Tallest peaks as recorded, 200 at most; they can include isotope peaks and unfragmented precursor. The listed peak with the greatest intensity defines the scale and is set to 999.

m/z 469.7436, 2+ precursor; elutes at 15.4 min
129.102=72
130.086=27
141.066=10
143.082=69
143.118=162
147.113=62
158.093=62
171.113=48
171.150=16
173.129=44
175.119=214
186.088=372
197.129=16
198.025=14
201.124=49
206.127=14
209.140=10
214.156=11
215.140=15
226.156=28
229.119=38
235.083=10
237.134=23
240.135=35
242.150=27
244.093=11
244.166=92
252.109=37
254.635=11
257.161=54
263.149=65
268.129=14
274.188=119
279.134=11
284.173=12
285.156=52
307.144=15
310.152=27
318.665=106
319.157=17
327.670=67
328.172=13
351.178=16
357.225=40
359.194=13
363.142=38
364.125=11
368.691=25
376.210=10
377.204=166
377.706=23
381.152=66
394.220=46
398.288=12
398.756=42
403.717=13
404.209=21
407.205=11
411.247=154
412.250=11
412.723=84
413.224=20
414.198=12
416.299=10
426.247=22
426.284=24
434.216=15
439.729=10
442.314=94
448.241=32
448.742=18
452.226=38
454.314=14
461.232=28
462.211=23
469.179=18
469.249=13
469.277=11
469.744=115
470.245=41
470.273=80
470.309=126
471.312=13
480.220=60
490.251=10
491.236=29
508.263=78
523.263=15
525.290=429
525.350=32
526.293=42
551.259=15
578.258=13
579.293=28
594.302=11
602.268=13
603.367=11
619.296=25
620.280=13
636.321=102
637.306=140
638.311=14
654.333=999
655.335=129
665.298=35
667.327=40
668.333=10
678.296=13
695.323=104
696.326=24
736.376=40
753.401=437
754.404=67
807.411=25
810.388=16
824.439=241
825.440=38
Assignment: [+43.0058]-AAVENHVR
Confidence in the match: very strong, 99%
Other possibilities: none
Modifications: carbamylation on the N-terminus
Chemical formula: C38H63N15O13
Mass error: -0.4 ppm
Backbone bonds with an ion: 7 of 7
Protein match: Ribose-5-phosphate isomerase (RPIA, P49247)
Taxon: Homo sapiens
Measured neutral mass: 937.473 Da
Residues whose order the peaks leave open: none
Peak assignments: 175.12 = y1; 274.19 = y2; 411.25 = y3; 525.29 = y4; 263.15 = y4++; 654.33 = y5; 327.67 = y5++; 753.40 = y6; 377.20 = y6++; 824.44 = y7; 412.72 = y7++; 186.09 = b2; 285.16 = b3; 414.20 = b4; 665.30 = b6; 394.22 = y3-NH3; 508.26 = y4-NH3; 254.64 = y4-NH3++; 636.32 = y5-H2O; 637.31 = y5-NH3; 318.67 = y5-H2O++; 319.16 = y5-NH3++; 736.38 = y6-NH3; 368.69 = y6-NH3++; 807.41 = y7-NH3; 403.72 = y7-H2O++; 404.21 = y7-NH3++; 158.09 = a2; 257.16 = a3; 461.23 = prec-NH3++; 469.74 = prec++; 143.12 = int AV-CO; 171.11 = int AV; 201.12 = int VE-CO; 209.14 = int HV-CO; 229.12 = int VE; 237.13 = int HV; 244.09 = int EN; 252.11 = int NH; 351.18 = int NHV; 363.14 = int ENH-H2O; 381.15 = int ENH; 480.22 = int VENH; 328.17 = y5++ 13C; 377.71 = y6++ 13C; 412.25 = y3 13C; 413.22 = y7++ 13C; 470.25 = prec++ 13C; 526.29 = y4 13C; 638.31 = y5-NH3 13C; 655.34 = y5 13C; 754.40 = y6 13C; 825.44 = y7 13C

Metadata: Source species: Homo sapiens. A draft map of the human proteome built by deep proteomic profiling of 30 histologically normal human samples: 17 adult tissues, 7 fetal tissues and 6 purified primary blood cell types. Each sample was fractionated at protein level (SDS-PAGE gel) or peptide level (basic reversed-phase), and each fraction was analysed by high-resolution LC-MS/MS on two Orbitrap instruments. Sample details: clinical group: histologically normal; time: adult; material: CD4+ T cells; extract: basic reversed-phase peptide fractionation; method: basic reversed-phase fractionation, LTQ Orbitrap Elite; fraction: 06. Digestion: trypsin. These are HCD spectra.